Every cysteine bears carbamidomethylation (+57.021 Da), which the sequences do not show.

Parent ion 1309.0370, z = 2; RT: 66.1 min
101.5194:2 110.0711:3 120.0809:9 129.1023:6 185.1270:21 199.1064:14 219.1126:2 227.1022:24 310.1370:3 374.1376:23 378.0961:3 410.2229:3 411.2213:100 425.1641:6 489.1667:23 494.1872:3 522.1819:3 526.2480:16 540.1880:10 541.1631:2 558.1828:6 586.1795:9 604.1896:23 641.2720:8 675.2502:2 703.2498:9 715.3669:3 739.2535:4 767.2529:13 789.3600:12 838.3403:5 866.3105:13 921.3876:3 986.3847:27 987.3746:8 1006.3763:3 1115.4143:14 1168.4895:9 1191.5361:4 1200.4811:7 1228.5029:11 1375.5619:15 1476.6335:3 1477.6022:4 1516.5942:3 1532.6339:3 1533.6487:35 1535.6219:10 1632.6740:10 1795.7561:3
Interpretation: FAPEM(+15.99)DDYVGTFLEGCQDDPER(+10.01) (prob. 98%)
Mods: oxidation on M5 and a heavy SILAC label on R22
Precursor mass error: -2.5 ppm
Matched intensity: 70%
Bonds covered: 12 of 21
Source protein: Myb-binding protein 1A (MYBBP1A, Q9BQG0)
Position in protein: 348-369
Neutral mass: 2616.059 Da
Stretches of unproven order: F1-A2, P3-D7, Y8-V9, G15-Q17, P20-E21
Peak assignments: 185.1270 [y1] | 411.2213 [y3] | 526.2480 [y4] | 641.2720 [y5] | 986.3847 [y8] | 1115.4143 [y9] | 1228.5029 [y10] | 1375.5619 [y11] | 1476.6335 [y12] | 1533.6487 [y13] | 1795.7561 [y15] | 219.1126 [b2] | 199.1064 [int(PE-CO)] | 227.1022 [int(PE)] | 374.1376 [int(PEM(+15.99))] | 378.0961 [int(M(+15.99)DD)] | 489.1667 [int(PEM(+15.99)D)] | 604.1896 [int(PEM(+15.99)DD)] | 767.2529 [int(PEM(+15.99)DDY)] | 120.0809 [immonium F]

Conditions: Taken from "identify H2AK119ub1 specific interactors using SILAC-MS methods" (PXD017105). Species: Homo sapiens. Conditions of this sample: strain: HEK293T; material: nuclear extract pull-down; extract: mononucleosome pull-down, in-gel digest; bait: H2AK119ub1 mononucleosome and unmodified H2A mononucleosome mixed. The enzyme used for digestion was trypsin. The mass spectrometer used was Q Exactive, with HCD as the fragmentation method.